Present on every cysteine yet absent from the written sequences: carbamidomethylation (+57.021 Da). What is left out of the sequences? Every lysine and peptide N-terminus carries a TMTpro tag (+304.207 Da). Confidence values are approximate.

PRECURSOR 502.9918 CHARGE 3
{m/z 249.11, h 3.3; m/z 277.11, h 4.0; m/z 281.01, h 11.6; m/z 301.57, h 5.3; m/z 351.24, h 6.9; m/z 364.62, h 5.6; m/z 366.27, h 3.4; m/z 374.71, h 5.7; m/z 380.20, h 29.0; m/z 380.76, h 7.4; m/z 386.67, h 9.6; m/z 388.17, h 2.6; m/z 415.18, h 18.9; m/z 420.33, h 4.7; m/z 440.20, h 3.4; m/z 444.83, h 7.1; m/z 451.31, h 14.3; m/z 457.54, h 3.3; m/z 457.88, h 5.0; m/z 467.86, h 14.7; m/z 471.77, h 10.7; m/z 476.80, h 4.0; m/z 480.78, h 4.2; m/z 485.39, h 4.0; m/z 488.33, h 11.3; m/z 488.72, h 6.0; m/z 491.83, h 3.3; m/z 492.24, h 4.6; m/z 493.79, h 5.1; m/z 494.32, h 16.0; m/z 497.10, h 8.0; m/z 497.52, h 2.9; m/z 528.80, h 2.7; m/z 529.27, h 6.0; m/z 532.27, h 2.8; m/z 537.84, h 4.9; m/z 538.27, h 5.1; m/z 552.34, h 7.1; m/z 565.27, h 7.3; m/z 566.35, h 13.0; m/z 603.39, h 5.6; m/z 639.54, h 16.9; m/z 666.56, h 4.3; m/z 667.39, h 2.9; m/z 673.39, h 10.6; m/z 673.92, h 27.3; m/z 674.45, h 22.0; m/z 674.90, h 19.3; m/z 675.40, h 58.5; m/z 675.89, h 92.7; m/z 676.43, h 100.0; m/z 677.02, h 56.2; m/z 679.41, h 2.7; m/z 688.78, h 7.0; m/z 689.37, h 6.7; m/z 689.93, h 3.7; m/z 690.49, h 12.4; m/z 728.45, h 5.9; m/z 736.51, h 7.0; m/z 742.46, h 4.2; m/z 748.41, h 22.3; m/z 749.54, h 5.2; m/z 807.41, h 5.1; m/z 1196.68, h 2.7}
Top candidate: NLARPVTK
Confidence in the match: fairly high, 90%
Molecular formula: C55[13C]14H121N15[15N]4O17
Backbone bonds with an ion: 5 of 7
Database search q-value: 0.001
Precursor neutral mass: 1505.954 Da
Order not shown by the fragments: N1-L2, P5-V6
Annotated peaks: 451.31 = y1; 552.34 = y2; 748.41 = y4; 374.71 = y4++; 488.33 = y6++; 532.27 = b2; 603.39 = b3; 380.20 = b4++; 528.80 = b7++; 749.54 = y4 M+1

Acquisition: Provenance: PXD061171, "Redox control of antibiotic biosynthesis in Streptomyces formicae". organism=Streptomyces formicae. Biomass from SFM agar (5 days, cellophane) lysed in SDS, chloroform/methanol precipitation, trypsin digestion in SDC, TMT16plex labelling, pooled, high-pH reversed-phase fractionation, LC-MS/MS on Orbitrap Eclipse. Sample conditions: material: whole-cell biomass; medium: SFM agar; time: 5 days growth. Cleaved with trypsin. Acquired on Orbitrap Eclipse with CID. MS2 resolution: low (0.5 m/z tolerance).